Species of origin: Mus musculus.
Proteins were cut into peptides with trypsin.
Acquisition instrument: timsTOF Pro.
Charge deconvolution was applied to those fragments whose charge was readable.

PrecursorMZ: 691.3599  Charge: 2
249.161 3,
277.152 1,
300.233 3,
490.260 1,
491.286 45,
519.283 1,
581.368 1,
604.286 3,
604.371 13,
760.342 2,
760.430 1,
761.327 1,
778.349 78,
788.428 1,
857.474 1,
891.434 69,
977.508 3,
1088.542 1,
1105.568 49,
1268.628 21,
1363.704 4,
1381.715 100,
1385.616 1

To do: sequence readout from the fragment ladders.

The precursor ion at m/z 691.3599 carries charge 2+, so its neutral mass is 1380.705 Da.

y ladder (C-terminus first), start = water + proton (19.018):
y(n) 604.286: +585.268 = an unread stretch
y(n) 778.349: +174.063 = a mass that would fit S + S
y(n) 891.434: +113.085 = L/I
y(n) 1105.568: +214.134 = maybe L/I + T; order not shown
y(n) 1268.628: +163.060 = Y
Intact peptide (MH+) less the final y ion: 113.08 = L/I

In the b series, reading runs from the N-terminus and begins at a proton (1.007):
b2 277.152: +276.145 = maybe L/I + Y; order not shown
b(n) 491.286: +214.134 = maybe L/I + T; order not shown
b(n) 604.371: +113.085 = L/I

From these steps alone: LY[214.134 Da]L[174.063 Da][585.268 Da]. Read L as L or I.

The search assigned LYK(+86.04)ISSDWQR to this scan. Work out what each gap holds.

Gap 214.134 -> K(+86.04) (214.132)
Gap 174.063 -> SS (174.064)
Gap 585.268 -> DWQR (585.266)
Total: 1380.704 Da calculated, 1380.705 Da from the precursor.

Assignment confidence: 90%
Peaks accounted for: precursor = 1381.72, y6 = 778.35, y7 = 891.43, y8 = 1105.57, b3 = 491.29, y9 = 1268.63, b4 = 604.37, y4 = 604.29, a2 = 249.16, y6-H2O = 760.34, y8-NH3 = 1088.54, y6-NH3 = 761.33, b2 = 277.15, b6-H2O = 760.43